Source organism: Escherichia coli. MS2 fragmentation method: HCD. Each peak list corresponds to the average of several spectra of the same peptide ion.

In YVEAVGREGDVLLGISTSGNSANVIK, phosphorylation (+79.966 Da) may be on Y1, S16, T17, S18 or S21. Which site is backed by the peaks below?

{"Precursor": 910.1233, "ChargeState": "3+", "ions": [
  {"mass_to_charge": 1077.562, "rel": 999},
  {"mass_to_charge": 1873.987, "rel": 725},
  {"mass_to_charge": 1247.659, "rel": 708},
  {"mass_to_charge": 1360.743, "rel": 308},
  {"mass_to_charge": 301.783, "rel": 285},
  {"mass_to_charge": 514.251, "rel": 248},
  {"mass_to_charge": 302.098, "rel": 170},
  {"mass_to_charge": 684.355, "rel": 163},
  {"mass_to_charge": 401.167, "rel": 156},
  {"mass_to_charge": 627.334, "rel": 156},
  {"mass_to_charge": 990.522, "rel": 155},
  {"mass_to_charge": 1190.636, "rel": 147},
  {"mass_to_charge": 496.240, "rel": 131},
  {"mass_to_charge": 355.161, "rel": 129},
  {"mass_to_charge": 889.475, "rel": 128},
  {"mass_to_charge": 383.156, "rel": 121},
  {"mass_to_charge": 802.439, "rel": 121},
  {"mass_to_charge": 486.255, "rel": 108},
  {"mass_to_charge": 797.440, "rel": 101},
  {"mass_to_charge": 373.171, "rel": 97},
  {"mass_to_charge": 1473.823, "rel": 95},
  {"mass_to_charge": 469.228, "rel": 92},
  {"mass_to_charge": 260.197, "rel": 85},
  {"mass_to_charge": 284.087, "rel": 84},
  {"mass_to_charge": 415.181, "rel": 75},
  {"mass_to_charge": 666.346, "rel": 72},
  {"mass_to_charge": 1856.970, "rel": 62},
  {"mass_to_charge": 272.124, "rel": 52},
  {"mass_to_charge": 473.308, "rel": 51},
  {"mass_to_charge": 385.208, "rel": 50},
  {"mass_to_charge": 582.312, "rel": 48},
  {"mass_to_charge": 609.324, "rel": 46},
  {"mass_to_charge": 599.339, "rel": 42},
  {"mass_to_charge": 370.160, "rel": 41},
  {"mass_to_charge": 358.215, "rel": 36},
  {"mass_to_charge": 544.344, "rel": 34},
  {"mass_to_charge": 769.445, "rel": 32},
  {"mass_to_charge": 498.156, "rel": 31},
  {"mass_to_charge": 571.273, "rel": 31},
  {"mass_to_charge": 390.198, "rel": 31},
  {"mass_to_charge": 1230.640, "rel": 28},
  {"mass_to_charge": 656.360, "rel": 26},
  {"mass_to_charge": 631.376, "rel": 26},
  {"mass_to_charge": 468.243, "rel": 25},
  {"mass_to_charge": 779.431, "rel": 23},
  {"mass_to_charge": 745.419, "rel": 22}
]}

The observation of y11 at 1077.562, y13 at 1247.659 and y19 at 1873.987 is consistent with Y1 and inconsistent with S16. y11 at 1077.562, y13 at 1247.659 and y19 at 1873.987: consistent with Y1, not with T17. Ion evidence (y11 at 1077.562, y13 at 1247.659 and y19 at 1873.987) fits Y1, not S18. The modification is assigned to Y1: Y(ph)VEAVGREGDVLLGISTSGNSANVIK.

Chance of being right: 95%
Interpreted peaks: 1077.56 = y11, 1873.99 = y19, 1247.66 = y13, 1360.74 = y14, 302.10 = internal EGD, 401.17 = internal EGDV, 990.52 = y10, 1190.64 = y12, 889.48 = y9, 802.44 = y8, 1473.82 = y15, 260.20 = y2, 284.09 = internal EGD-H2O, 1856.97 = y19-NH3, 272.12 = internal GDV, 473.31 = y4, 385.21 = internal GDVL, 544.34 = y5, 1230.64 = y13-NH3, 631.38 = y6, 745.42 = y7